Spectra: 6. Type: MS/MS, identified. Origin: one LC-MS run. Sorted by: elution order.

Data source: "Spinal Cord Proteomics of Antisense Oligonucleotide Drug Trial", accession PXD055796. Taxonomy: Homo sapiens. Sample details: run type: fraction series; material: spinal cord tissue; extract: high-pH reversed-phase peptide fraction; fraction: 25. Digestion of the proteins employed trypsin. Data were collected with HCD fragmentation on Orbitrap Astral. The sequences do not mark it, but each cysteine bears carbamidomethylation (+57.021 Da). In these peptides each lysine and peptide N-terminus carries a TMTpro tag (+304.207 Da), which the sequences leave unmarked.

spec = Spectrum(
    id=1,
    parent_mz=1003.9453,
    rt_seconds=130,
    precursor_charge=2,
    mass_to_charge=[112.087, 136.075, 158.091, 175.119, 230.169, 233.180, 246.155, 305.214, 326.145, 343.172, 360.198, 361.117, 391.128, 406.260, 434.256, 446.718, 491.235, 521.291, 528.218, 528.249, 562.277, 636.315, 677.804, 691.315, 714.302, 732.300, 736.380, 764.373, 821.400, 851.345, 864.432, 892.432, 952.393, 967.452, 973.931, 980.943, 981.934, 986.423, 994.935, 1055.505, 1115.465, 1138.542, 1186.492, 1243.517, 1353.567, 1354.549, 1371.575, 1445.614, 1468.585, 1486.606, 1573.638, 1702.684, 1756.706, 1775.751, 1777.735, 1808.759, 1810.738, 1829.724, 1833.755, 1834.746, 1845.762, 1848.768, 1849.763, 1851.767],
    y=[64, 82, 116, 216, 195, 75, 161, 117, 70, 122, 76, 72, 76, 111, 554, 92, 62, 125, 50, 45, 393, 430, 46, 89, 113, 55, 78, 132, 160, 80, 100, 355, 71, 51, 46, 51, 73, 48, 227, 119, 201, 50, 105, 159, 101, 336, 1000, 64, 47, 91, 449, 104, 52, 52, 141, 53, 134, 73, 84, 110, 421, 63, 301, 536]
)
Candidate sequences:
#1 ESDQGAYTCEAMNAR - confident
Ions assigned: {"immonium R-NH3": 112.087, "immonium Y": 136.075, "y1-NH3": 158.091, "y1": 175.119, "y2": 246.155, "tag ion": 305.214, "y3-NH3": 343.172, "y3": 360.198, "internal CEA": 361.117, "internal TCE": 391.128, "a1": 406.260, "b1": 434.256, "y4": 491.235, "b2": 521.291, "y5": 562.277, "b3": 636.315, "y6": 691.315, "a4": 736.380, "b4": 764.373, "b5": 821.400, "y7": 851.345, "a6": 864.432, "b6": 892.432, "y8": 952.393, "p-H2O^2+": 994.935, "b7": 1055.505, "y9": 1115.465, "b8-H2O": 1138.542, "y10": 1186.492, "y11": 1243.517, "y12-H2O": 1353.567, "y12-NH3": 1354.549, "y12": 1371.575, "b10": 1445.614, "y13-H2O": 1468.585, "y13": 1486.606, "y14": 1573.638}

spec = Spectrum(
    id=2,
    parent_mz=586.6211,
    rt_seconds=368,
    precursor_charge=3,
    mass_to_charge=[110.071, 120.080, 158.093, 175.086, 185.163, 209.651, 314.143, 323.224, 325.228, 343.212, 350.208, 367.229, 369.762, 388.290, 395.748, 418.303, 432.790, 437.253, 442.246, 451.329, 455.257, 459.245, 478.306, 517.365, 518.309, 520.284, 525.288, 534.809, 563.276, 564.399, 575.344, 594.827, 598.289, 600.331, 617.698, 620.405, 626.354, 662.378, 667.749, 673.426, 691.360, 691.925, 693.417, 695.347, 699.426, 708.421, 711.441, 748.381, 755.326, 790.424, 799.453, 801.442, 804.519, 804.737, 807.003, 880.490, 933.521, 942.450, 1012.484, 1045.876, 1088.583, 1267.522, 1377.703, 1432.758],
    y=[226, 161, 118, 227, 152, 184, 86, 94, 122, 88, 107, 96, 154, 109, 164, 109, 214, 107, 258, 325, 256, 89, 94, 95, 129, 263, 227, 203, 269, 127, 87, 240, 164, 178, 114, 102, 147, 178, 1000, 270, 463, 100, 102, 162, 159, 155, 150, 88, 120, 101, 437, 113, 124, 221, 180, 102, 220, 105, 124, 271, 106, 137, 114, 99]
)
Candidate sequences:
#1 VGDDVEFEVSSDR - fairly confident
Ions assigned: {"immonium F": 120.080, "y1-NH3": 158.093, "y5": 563.276, "b4": 691.360, "b5": 790.424}

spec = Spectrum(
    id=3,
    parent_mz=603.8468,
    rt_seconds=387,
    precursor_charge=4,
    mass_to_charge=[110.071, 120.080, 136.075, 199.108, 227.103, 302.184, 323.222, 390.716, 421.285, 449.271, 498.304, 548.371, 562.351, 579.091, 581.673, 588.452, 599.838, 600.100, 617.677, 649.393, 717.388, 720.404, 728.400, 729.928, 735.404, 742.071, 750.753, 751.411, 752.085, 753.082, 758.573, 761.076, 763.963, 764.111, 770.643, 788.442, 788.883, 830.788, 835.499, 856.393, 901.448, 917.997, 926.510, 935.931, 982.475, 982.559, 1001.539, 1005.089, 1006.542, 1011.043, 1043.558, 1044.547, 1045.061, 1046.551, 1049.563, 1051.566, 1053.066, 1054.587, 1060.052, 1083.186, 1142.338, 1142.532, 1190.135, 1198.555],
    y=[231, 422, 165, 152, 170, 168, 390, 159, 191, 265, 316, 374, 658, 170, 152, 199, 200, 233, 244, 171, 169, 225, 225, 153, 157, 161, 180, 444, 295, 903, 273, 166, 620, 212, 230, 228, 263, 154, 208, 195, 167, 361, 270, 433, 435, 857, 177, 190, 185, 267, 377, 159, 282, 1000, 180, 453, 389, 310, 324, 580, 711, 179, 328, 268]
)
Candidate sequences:
#1 GSLPEFYYRPPRPPK - fairly confident
Ions assigned: {"immonium F": 120.080, "immonium Y": 136.075, "y3^2+": 323.222, "b2": 449.271, "y2": 548.371, "b3": 562.351, "y12^3+": 617.677, "y8-NH3^2+": 649.393, "b5": 788.442, "y13^2+": 982.559}

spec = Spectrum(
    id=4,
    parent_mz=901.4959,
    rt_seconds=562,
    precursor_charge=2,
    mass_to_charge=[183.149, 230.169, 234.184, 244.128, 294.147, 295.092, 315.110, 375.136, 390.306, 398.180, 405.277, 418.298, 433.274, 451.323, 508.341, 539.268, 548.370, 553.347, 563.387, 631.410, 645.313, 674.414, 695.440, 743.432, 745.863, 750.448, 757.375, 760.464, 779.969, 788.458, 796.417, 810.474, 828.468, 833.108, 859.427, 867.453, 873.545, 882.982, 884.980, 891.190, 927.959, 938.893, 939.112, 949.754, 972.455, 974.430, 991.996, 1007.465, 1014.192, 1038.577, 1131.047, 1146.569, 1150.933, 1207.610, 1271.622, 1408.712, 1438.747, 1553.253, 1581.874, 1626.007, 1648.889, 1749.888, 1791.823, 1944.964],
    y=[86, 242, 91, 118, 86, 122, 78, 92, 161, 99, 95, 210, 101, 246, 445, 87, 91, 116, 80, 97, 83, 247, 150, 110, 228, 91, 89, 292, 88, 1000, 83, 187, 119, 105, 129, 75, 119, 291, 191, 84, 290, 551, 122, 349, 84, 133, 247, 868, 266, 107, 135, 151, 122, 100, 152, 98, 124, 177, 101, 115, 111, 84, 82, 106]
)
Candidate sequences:
#1 LLGPCM(ox)DIMK - fairly confident
Ions assigned: {"a1": 390.306, "b1": 418.298, "y1": 451.323, "y3": 695.440, "y4": 810.474, "y8-CH4SO": 1207.610, "y8": 1271.622}

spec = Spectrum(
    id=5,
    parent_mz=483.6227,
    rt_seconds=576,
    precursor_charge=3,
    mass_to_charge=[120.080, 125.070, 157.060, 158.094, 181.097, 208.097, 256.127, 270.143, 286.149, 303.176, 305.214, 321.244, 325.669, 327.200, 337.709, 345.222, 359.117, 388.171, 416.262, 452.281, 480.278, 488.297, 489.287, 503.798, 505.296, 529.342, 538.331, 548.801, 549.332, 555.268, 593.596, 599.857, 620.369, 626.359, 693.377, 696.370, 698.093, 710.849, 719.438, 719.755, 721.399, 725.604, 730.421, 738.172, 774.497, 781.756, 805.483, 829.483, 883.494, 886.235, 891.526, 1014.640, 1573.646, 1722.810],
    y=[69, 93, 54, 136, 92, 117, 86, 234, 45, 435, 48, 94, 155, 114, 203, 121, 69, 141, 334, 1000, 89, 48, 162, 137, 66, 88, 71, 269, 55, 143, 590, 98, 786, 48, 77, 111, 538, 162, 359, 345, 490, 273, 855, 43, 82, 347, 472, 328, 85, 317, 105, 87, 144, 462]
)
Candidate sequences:
#1 FPAVNSLIQR - confident
Ions assigned: {"immonium F": 120.080, "y1-NH3": 158.094, "y2-NH3": 286.149, "y2": 303.176, "tag ion": 305.214, "y3": 416.262, "b1": 452.281, "y4": 529.342, "b2": 549.332, "b3": 620.369, "b4": 719.438, "y6": 730.421, "y7": 829.483, "y8-NH3": 883.494}

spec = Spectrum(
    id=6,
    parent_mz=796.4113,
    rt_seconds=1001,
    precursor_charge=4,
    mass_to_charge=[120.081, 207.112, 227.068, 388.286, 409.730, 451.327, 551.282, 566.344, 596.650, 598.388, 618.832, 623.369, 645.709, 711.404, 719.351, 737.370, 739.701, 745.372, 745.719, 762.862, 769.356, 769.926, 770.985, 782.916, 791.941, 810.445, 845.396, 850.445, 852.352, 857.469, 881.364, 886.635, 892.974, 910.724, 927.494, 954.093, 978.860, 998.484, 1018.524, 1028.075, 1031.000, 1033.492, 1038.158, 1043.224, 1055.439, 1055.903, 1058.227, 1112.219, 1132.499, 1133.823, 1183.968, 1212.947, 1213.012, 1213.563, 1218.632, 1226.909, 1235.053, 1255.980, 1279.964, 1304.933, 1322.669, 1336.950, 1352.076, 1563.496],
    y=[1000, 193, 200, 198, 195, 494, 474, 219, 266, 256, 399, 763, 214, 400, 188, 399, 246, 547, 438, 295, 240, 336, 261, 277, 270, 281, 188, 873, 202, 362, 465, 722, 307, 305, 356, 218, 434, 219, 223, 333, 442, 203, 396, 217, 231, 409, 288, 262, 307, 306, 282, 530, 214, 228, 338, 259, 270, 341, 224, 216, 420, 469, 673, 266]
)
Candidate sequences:
#1 MDWLVPATCEPIQSVFFFSGDK - fairly confident
Ions assigned: {"immonium F": 120.081, "y1": 451.327, "b2": 551.282, "y2": 566.344, "y3": 623.369, "b3-H2O": 719.351, "b3": 737.370, "b4": 850.445, "y5": 857.469, "b8": 1218.632}